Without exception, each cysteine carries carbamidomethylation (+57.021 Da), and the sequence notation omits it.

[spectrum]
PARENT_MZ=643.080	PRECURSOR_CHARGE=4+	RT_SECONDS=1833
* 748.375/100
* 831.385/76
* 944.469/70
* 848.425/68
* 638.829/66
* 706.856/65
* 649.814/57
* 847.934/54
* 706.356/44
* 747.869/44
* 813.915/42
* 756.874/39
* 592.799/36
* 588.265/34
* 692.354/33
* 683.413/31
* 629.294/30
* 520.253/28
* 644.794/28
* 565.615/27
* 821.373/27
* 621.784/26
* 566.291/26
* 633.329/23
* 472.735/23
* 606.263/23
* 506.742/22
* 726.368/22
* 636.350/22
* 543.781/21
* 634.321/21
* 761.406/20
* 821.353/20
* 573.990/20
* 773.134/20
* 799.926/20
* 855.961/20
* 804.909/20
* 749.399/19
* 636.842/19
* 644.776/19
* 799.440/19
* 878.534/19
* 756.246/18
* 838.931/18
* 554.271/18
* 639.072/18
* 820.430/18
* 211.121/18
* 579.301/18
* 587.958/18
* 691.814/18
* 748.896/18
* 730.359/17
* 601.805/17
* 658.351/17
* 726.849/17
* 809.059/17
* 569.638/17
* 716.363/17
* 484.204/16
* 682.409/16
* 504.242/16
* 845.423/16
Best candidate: RAYELGSAQHANLTILDKYYDK
Confidence in the match: 0.99
Molecular formula: C115H177N31O36 | Explained intensity: 48% | Order not shown by the fragments: R1-E4, G6-A8, Q9-A11, Y19-K22
Ions assigned:
  211.121 b2-17
  472.735 y7^2
  520.253 b4
  588.265 y4
  592.799 b11^2
  633.329 b5
  636.350 y10^2
  638.829 p-17^4
  649.814 b12^2
  706.356 b13^2
  706.856 b13^2 iso1
  716.363 y5
  747.869 b14-18^2
  748.375 b14-17^2
  756.874 b14^2
  804.909 b15-17^2
  820.430 a8
  831.385 y6
  848.425 b8
  944.469 y7

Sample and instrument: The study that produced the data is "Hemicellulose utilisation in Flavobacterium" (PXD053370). Sample source (organism): Flavobacterium sp. F52. Recorded for this sample: strain: DSM2064 (UW101); material: whole cells; medium: minimal A medium with glucose. Peptides were produced with trypsin as the protease. Source instrument: Orbitrap Fusion.